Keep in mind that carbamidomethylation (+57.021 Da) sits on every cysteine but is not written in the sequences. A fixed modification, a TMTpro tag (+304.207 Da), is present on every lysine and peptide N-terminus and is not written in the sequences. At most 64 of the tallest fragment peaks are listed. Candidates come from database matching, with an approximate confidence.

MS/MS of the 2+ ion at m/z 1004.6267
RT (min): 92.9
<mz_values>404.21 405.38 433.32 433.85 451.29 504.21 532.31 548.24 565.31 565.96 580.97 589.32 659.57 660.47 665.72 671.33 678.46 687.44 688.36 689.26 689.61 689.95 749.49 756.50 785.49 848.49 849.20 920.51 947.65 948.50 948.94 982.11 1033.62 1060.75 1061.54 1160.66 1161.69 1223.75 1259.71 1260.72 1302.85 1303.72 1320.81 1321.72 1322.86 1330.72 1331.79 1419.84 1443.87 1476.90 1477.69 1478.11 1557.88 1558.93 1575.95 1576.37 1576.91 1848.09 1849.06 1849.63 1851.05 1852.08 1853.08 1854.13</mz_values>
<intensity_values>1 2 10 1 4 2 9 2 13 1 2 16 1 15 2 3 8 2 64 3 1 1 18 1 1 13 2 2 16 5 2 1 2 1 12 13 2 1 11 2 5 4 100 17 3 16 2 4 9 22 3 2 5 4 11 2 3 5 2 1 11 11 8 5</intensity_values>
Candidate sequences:
- QVGVPYIVVALNK - almost certain
Calculated mass: 2007.2378 Da
Share of listed intensity explained: 81%
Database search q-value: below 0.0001
Taxon: Streptomyces formicae
Precursor neutral mass: 2007.239 Da
Order not fixed by the main ion series: none
Peak identities: y1 451.29, y2 565.31, y3 678.46, y4 749.49, y5 848.49, y6 947.65, y9 1320.81, y10 1419.84, y11 1476.90, y12 1575.95, b1 433.32, b2 532.31, b3 589.32, b4 688.36, b5 785.49, b6 948.50, b7 1061.54, b8 1160.66, b9 1259.71, b10 1330.72, b11 1443.87, b12 1557.88, b4-NH3 671.33, a4 or y3-H2O 660.47, b4 isotope 689.26, b8 isotope 1161.69, b9 isotope 1260.72, y9 isotope 1321.72, b10 isotope 1331.79

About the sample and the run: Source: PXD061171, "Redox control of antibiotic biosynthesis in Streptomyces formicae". The origin of the sample is Streptomyces formicae. enzyme=trypsin. Spectra were acquired by CID fragmentation; the instrument was Orbitrap Eclipse. Low-resolution MS/MS; allow 0.5 m/z on fragment masses.